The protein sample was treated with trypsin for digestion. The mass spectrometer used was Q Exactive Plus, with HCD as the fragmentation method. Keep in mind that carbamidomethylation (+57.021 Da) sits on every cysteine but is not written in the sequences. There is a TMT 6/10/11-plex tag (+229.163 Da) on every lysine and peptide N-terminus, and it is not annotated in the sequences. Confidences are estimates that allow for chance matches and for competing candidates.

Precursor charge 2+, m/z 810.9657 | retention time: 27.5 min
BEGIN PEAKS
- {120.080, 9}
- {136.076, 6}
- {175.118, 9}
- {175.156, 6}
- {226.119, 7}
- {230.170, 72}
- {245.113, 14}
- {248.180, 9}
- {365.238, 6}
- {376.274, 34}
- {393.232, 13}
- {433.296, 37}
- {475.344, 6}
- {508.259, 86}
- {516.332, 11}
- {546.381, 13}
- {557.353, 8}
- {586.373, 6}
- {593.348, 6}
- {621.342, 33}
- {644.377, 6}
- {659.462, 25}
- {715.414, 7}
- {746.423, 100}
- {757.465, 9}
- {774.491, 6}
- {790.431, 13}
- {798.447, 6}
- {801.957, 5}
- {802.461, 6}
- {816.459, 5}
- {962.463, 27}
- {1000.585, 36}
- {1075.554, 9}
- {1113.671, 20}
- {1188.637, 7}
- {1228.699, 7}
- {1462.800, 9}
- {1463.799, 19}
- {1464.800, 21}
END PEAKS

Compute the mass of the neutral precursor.
In daltons, 1619.917, from (m/z − 1.00728) × 2.

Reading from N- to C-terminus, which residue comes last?
Residue: lysine (K).

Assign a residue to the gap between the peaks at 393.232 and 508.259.
The peaks are 115.027 apart, matching aspartate (D) with residue mass 115.027.

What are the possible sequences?
YDLPEDLIGK
Confidence: secure, 99%
Not ruled out: -

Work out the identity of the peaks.
136.076 is Y immonium; 230.170 is intact tag; 365.238 is a1; 376.274 is y1; 393.232 is b1; 433.296 is y2; 508.259 is b2; 546.381 is y3; 593.348 is a3; 621.342 is b3; 659.462 is y4; 757.465 is y5-NH3; 774.491 is y5; 801.957 is precursor-H2O++; 802.461 is precursor-H2O++ 13C; 962.463 is b6; 1000.585 is y7; 1075.554 is b7; 1113.671 is y8; 1188.637 is b8; 1228.699 is y9

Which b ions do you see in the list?
b1, b2, b3, b6, b7 and b8.

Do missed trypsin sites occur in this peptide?
Count: 0.

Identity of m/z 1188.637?
m/z 1188.637 = b8; the first 8 residues (YDLPEDLI), charge 1+.

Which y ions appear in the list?
y1, y2, y3, y4, y5, y7, y8 and y9.